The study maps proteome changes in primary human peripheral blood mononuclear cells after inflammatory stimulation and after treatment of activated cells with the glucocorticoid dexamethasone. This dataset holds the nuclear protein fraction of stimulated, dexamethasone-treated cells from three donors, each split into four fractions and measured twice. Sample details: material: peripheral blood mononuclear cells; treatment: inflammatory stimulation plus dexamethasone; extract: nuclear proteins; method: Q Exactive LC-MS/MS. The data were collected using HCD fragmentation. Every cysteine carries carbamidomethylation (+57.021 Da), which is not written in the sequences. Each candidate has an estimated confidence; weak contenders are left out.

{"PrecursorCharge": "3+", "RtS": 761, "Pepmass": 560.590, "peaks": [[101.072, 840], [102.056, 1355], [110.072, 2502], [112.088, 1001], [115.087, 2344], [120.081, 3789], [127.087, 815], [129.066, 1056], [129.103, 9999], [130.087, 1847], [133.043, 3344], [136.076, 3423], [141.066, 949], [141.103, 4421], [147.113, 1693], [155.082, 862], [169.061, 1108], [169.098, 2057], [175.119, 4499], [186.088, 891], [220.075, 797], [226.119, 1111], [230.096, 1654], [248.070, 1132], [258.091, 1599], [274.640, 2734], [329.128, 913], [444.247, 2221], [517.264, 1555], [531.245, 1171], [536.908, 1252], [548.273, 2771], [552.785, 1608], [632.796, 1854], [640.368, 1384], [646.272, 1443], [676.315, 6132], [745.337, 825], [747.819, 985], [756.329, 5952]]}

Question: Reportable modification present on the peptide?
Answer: The answer is no.

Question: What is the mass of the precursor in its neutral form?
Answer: It comes to 1678.748 Da, via (m/z − 1.00728) × 3.

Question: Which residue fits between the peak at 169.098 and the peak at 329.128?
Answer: For a gap of 160.030, the match is cysteine (C) with carbamidomethylation, with residue mass 160.031.

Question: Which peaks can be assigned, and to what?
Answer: 175.12: y1 +R; 548.27: y4 +CGR; 274.64: y4^2; 517.26: y9^2; 552.79: y10^2 +A; 632.80: y11^2 +C; 676.32: y12^2 +S; 756.33: y13^2 +C; 536.91: y14^3 +P; 169.10: b2 +AP; 329.13: b3 +C; 531.25: y4-NH3; 646.27: y5-NH3; 745.34: y6-NH3; 747.82: y13-NH3^2; 141.10: a2; 101.07: internal AG-CO; 129.07: internal AG; 220.08: internal CS-CO; 230.10: internal PC-CO; 248.07: internal CS; 258.09: internal PC; 112.09: R-NH3 immonium; 133.04: C(cam) immonium

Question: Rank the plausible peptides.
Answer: APCSCAGTLVDCGRR (90%)